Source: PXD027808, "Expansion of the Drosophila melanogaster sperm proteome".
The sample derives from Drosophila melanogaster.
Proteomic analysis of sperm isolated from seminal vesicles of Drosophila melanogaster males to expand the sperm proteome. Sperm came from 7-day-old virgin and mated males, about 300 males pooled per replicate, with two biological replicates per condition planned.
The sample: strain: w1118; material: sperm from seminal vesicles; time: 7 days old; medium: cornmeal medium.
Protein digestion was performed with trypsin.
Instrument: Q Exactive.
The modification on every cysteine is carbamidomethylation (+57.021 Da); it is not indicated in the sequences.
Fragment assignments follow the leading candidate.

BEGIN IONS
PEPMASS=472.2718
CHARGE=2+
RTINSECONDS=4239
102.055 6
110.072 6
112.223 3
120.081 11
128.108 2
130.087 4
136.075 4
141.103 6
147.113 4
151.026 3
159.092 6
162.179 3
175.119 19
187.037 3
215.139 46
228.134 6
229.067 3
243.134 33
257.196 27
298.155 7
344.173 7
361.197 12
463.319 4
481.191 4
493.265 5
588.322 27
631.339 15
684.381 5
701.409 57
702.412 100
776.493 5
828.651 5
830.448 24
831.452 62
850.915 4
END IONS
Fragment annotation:
Imm-E: 102.055
Imm-W: 159.092
y(1): 175.119
a(2): 215.139
int LN: 228.134
b(2): 243.134
y(2)-NH3: 344.173
y(2): 361.197
y(4): 588.322
y(5)-NH3: 684.381
y(5): 701.409
y(6): 830.448
ID: IELNLWR [very high]
Molecular formula: C44H70N12O11; Monoisotopic mass: 942.5287 Da; Precursor error: +0.4 ppm; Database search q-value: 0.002; Source protein: ABC transporter domain-containing protein (Dmel\CG1801, Q9VRG5); Protein positions: 15-21; Protein's organism: Drosophila melanogaster; Observed mass: 942.529 Da; Order not shown by the fragments: N4-L5